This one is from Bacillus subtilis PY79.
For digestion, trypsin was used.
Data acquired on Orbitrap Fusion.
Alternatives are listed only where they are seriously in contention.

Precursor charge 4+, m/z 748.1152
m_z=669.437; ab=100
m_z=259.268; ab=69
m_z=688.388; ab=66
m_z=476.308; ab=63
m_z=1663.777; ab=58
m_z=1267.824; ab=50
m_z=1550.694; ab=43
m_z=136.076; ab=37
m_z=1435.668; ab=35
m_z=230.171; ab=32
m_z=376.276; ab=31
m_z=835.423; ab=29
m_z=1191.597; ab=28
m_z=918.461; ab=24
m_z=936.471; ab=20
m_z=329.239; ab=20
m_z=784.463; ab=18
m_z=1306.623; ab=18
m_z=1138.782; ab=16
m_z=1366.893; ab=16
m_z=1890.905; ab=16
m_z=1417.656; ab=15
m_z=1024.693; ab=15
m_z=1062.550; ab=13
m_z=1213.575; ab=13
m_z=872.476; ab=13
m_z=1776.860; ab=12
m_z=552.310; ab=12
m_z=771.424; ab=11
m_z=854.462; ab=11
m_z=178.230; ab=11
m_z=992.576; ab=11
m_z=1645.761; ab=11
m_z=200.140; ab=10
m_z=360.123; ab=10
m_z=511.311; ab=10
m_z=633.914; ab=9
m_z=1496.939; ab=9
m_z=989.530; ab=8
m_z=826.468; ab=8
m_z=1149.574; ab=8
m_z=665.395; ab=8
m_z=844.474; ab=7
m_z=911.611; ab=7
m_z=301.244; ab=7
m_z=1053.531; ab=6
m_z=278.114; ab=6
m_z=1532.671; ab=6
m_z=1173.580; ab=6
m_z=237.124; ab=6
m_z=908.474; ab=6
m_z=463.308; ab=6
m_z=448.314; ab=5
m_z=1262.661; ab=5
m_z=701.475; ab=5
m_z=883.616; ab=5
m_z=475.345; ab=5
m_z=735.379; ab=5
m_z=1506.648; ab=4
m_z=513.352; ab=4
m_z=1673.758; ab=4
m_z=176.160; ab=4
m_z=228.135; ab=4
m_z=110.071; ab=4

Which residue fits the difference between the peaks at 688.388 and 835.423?
The match is methionine (M) with oxidation: gap 147.035, residue mass 147.035.

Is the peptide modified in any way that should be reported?
Yes: a TMT 6/10/11-plex tag on the N-terminus, oxidation on M5 and a TMT 6/10/11-plex tag on K20.

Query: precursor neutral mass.
2988.432 Da, calculated as (m/z − 1.00728) × 4.

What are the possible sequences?
[TMT6plex]-VFPDM[Oxidation]TYNILDEDEYDDHRK[TMT6plex] (0.99)

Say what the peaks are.
110.07 is imm(H), 136.08 is imm(Y), 200.14 is int. NI-CO, 228.14 is int. NI, 230.17 is whole tag, 278.11 is int. YN, 301.24 is a1+, 329.24 is b1+, 360.12 is int. PDM[Oxidation], 376.28 is y1+, 448.31 is a2+, 476.31 is b2+, 669.44 is y3+, 688.39 is b4+, 771.42 is b5-CH4SO+, 784.46 is y4+, 835.42 is b5+, 872.48 is b6-CH4SO+, 908.47 is a6+, 918.46 is b6-H2O+, 936.47 is b6+, 1062.55 is y6+, 1149.57 is b8-CH4SO+, 1173.58 is y7-H2O+, 1191.60 is y7+, 1213.58 is b8+, 1262.66 is b9-CH4SO+, 1306.62 is y8+, 1417.66 is y9-H2O+, 1435.67 is y9+, 1532.67 is y10-H2O+, 1550.69 is y10+, 1645.76 is y11-H2O+, 1663.78 is y11+, 1776.86 is y12+, 1890.91 is y13+